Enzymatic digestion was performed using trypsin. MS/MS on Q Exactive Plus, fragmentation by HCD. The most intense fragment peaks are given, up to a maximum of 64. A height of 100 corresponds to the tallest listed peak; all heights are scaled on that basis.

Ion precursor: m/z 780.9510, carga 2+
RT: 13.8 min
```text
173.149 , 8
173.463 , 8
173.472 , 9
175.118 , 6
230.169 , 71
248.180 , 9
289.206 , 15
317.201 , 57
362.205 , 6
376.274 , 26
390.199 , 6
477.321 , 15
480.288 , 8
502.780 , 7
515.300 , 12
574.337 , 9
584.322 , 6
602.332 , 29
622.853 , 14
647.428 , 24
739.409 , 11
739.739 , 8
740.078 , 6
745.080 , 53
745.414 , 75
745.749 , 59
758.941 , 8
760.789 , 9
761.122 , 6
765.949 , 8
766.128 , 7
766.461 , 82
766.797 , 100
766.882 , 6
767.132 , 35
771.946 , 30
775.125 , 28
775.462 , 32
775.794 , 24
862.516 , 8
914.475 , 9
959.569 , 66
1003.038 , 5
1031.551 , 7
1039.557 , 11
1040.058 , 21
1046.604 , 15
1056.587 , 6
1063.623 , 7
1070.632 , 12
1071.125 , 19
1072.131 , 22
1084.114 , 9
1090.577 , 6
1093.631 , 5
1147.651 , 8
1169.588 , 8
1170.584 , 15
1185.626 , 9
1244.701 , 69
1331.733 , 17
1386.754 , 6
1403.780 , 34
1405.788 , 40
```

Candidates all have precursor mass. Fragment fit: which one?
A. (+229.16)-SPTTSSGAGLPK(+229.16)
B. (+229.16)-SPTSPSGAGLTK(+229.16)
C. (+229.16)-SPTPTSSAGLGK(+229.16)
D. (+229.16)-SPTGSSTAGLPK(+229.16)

Answer: B ((+229.16)-SPTSPSGAGLTK(+229.16)).

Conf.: very strong, 99%
Assigned peaks:
whole tag 230.169
a1 289.206
b1 317.201
y1 376.274
y2 477.321
y8^2 480.288
b3 515.300
a4 574.337
b4-18 584.322
b4 602.332
y11^2 622.853
y4 647.428
prec-18^2 771.946
y7 862.516
b8 914.475
y8 959.569
y9 1046.604
y10 1147.651
b11 1185.626
y11 1244.701